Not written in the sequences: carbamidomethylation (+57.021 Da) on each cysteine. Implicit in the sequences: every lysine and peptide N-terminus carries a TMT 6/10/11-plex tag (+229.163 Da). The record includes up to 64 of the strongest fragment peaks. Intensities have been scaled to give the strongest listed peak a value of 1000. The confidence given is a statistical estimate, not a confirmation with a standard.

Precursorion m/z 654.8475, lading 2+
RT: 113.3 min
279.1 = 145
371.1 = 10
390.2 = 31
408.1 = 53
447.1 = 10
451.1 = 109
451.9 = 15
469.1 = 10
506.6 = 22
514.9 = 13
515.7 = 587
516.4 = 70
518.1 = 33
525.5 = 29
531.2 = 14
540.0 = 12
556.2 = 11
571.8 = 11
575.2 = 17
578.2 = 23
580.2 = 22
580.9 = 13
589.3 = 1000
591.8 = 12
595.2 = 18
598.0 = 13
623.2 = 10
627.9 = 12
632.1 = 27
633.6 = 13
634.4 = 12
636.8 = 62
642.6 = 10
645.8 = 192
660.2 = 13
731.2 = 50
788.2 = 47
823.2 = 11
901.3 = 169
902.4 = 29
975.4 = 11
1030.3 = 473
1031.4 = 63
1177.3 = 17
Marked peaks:
| m/z | ion |
|---|---|
| 279.1 | y2 |
| 390.2 | y3-H2O |
| 408.1 | y3 |
| 578.2 | y5 |
| 632.1 | a4 |
| 645.8 | prec-H2O^2 |
| 731.2 | b5 |
| 788.2 | b6 |
| 901.3 | b7 |
| 902.4 | b7 13C |
| 1030.3 | b8 |
| 1031.4 | b8 13C |
Peptide call: AETEAGLEFI
Conf.: confident, 99%
Alternatives: none in contention
PTMs: only the fixed ones
Formula: C56[13C]4H94N11[15N]O20
Calculated monoisotopic mass: 1307.6812 Da
Error: -0.6 ppm
Explained intensity: 37%
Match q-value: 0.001
Observed mass: 1307.680 Da

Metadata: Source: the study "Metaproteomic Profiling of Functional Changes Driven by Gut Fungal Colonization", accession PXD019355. Sample origin: Mus musculus. The sample: material: jejunal tissue. Peptides were generated by digestion with trypsin. Instrument: Orbitrap Fusion Lumos, CID. Fragment tolerance: 0.5 m/z.